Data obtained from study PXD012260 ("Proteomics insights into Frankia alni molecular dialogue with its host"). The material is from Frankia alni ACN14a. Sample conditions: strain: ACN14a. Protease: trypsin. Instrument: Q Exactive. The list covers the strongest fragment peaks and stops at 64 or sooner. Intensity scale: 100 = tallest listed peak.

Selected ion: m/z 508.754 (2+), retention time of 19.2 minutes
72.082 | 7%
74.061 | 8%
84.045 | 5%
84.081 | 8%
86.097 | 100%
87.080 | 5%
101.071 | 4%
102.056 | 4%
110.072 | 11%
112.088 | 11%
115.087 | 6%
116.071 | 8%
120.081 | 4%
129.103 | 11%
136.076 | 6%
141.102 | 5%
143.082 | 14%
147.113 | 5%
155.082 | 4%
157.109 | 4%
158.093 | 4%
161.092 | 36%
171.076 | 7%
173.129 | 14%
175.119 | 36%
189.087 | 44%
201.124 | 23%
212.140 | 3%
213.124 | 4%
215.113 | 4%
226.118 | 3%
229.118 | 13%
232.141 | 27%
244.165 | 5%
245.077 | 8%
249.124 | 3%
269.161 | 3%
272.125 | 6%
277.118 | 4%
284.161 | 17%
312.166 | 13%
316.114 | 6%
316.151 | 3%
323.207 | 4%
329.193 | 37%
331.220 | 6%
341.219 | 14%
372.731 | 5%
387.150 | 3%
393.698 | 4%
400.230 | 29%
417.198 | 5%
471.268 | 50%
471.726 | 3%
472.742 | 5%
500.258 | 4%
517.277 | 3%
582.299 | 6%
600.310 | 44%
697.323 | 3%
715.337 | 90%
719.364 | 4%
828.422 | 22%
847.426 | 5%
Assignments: 86.097 = L/I immonium | 715.337 = y7 | 471.268 = y5 | 189.087 = b2 | 600.310 = y6 | 329.193 = y3 | 161.092 = a2 | 175.119 = y1 | 400.230 = y4 | 232.141 = y2 | 201.124 = int. SI | 828.422 = y8 | 284.161 = b3-H2O | 173.129 = int. SI-CO | 143.082 = int. AA | 229.118 = int. ID | 312.166 = y3-NH3 | 112.088 = R-NH3 immonium | 74.061 = a1 | 245.077 = int. DE | 171.076 = b2-H2O | 272.125 = int. EAA | 115.087 = int. AA-CO | 316.114 = int. DEA | 582.299 = y6-H2O | 417.198 = b4 | 84.045 = E-H2O immonium | 155.082 = int. PG | 102.056 = E immonium | 157.109 = y1-H2O | 158.093 = y1-NH3 | 215.113 = y2-NH3 | 316.151 = int. SID | 226.118 = int. APG | 697.323 = y7-H2O | 387.150 = int. DEAA
Leading candidate: TSIDEAAPGR
Confidence: almost certain
Runners-up: none found
Molecular formula: C41H69N13O17; Intensity explained: 82%; Bond coverage: 8 of 9; Organism: Frankia alni; Precursor neutral mass: 1015.493 Da